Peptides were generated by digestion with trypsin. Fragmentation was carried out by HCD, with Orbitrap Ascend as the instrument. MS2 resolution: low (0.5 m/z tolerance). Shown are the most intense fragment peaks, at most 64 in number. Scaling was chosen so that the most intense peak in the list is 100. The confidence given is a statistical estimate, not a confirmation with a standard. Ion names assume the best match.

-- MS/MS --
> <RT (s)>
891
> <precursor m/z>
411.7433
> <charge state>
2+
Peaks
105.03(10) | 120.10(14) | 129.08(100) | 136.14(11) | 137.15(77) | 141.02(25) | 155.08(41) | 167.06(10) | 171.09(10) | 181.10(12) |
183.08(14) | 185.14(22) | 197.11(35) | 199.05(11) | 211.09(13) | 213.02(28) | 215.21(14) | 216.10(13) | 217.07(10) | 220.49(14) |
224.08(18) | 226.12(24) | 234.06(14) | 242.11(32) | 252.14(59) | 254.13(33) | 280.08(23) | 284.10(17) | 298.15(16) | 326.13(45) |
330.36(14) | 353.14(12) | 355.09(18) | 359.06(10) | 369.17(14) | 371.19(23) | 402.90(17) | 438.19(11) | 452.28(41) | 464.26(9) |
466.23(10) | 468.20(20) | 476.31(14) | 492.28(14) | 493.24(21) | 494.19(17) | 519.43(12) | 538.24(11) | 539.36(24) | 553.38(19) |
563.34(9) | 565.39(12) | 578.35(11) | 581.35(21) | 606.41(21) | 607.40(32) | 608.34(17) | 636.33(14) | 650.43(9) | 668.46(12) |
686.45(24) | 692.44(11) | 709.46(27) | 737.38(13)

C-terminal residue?
It is lysine (K).

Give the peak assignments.
155.08 (y(1)+ +K[Label:13C(6)15N(2)]), 284.10 (y(2)+ +E), 371.19 (y(3)+ +S), 468.20 (y(4)+ +P), 581.35 (y(5)+ +L), 709.46 (y(6)+ +Q), 242.11 (b(2)+ +IQ), 452.28 (b(4)+ +LP), 539.36 (b(5)+ +S), 137.15 (y(1)-H2O+), 353.14 (y(3)-H2O+), 563.34 (y(5)-H2O+), 224.08 (b(2)-H2O+), 355.09 (b(3)+ or y(6)++), 402.90 (precursor-H2O++)

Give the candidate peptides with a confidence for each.
IQLPSEK[Label:13C(6)15N(2)] (confidence 0.99)

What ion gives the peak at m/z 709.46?
You are looking at y(6)+ at m/z 709.46, which corresponds to the last 6 residues (QLPSEK), charge 1+.

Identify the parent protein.
Gamma-aminobutyric acid receptor-associated protein-like 2 (GABARAPL2, P60520), residues 68 to 74.

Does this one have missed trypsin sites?
Missed sites: 0.